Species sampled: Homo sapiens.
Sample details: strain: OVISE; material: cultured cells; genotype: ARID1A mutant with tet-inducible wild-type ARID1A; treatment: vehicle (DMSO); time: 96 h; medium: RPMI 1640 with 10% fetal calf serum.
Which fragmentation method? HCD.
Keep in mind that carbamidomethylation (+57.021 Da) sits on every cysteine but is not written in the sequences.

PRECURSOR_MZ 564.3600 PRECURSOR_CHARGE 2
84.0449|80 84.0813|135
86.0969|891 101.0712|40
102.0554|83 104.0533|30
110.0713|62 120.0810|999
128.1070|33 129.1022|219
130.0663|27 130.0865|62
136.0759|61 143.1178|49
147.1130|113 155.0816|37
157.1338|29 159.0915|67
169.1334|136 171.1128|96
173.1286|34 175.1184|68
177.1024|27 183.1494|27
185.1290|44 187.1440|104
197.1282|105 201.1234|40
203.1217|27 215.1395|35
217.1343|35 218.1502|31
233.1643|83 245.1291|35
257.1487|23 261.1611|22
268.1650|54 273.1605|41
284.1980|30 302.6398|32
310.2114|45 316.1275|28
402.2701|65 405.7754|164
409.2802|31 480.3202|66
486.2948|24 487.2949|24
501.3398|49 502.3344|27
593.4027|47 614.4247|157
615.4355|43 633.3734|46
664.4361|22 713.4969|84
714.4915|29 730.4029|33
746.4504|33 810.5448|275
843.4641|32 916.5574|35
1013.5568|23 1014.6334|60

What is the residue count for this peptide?
The peptide is 11 residues long.

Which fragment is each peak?
ion	m/z
y1 +K	147.1130
y2 +A	218.1502
y4 +AL	402.2701
y5 +V	501.3398
y6 +L	614.4247
y7 +V	713.4969
y8 +P	810.5448
y8²⁺	405.7754
y10 +GF	1014.6334
b2 +IG	171.1128
y1-H2O	129.1022
y1-NH3	130.0865
y2-NH3	201.1234
a2	143.1178
internal AL-CO	157.1338
internal PV-CO	169.1334
internal AL	185.1290
internal PV	197.1282
internal FP-CO	217.1343
internal FP	245.1291
internal LVA	284.1980
internal PVL	310.2114
internal PVLV	409.2802
internal PVLVA	480.3202
internal PVLVAL	593.4027
immonium K-NH3	84.0813
immonium L/I	86.0969
immonium F	120.0810

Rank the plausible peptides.
IGFPVLVALAK, probability 99%

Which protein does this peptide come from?
Signal peptide peptidase (HM13, Q8TCT9), residues 327 to 337.

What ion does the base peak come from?
You are looking at immonium F at m/z 120.0810, which corresponds to the immonium ion of phenylalanine.